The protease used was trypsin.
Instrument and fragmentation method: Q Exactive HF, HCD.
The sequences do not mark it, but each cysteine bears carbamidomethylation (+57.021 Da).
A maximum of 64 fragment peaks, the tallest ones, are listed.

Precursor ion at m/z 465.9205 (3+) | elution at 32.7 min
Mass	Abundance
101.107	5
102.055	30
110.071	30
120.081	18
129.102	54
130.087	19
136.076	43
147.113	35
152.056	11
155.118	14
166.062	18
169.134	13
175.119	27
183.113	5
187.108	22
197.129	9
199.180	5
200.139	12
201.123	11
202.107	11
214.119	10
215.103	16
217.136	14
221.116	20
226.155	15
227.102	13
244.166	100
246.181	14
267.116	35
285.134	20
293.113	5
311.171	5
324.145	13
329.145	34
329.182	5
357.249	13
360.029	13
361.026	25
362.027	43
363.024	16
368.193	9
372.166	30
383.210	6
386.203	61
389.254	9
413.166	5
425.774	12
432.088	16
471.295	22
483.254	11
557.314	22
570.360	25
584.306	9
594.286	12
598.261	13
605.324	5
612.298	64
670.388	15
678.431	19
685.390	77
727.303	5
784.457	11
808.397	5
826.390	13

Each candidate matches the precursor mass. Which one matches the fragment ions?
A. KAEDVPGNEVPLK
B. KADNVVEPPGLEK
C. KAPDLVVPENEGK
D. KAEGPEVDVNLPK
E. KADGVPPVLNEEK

D, peptide KAEGPEVDVNLPK. b and y ions matched: 4 for A, 2 for B, 2 for C, 13 for D and 2 for E.

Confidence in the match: 99%
Assigned peaks:
| m/z | ion |
|---|---|
| 101.107 | a1+ |
| 102.055 | immonium E |
| 129.102 | y1-H2O+ |
| 130.087 | y1-NH3+ |
| 147.113 | y1+ |
| 183.113 | b2-NH3+ |
| 200.139 | b2+ |
| 226.155 | y2-H2O+ |
| 244.166 | y2+ |
| 311.171 | b3-H2O+ |
| 329.145 | int DVN |
| 329.182 | b3+ |
| 357.249 | y3+ |
| 368.193 | b4-H2O+ |
| 386.203 | b4+ |
| 413.166 | int EGPE |
| 471.295 | y4+ |
| 483.254 | b5+ |
| 570.360 | y5+ |
| 584.306 | a6+ |
| 594.286 | b6-H2O+ |
| 612.298 | b6+ |
| 685.390 | y6+ |
| 784.457 | y7+ |
| 826.390 | b8+ |